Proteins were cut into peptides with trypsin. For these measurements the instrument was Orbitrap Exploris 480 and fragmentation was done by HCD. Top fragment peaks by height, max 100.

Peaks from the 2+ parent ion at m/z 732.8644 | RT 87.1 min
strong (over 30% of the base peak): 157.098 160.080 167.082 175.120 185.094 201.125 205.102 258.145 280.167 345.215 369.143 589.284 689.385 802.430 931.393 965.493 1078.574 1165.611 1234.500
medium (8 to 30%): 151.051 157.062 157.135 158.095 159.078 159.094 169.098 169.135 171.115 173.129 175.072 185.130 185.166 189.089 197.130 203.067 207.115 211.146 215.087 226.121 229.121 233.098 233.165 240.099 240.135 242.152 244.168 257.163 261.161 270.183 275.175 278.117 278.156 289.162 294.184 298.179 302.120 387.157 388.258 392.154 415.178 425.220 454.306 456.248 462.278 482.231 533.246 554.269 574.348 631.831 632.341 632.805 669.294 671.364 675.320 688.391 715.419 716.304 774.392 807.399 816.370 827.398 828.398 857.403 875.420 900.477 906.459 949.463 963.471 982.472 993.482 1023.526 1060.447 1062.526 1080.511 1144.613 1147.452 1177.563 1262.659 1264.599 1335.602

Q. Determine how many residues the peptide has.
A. It has 12 residues.

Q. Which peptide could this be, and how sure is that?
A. SDPSIYNNWLQK [99%]

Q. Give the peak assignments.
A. 159.094 (W immonium); 175.072 (a2); 203.067 (b2); 257.163 (y2-H2O); 258.145 (y2-NH3); 275.175 (y2); 280.167 (int PSI-H2O); 298.179 (int PSI); 369.143 (b4-H2O); 387.157 (b4); 388.258 (y3); 415.178 (int NNW); 482.231 (b5-H2O); 574.348 (y4); 631.831 (y10²⁺); 671.364 (y5-NH3); 688.391 (y5); 802.430 (y6); 965.493 (y7); 1060.447 (b9-NH3); 1078.574 (y8); 1165.611 (y9); 1262.659 (y10)

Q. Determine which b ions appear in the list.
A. b2 and b4.

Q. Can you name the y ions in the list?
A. y2, y3, y4, y5, y6, y7, y8, y9 and y10.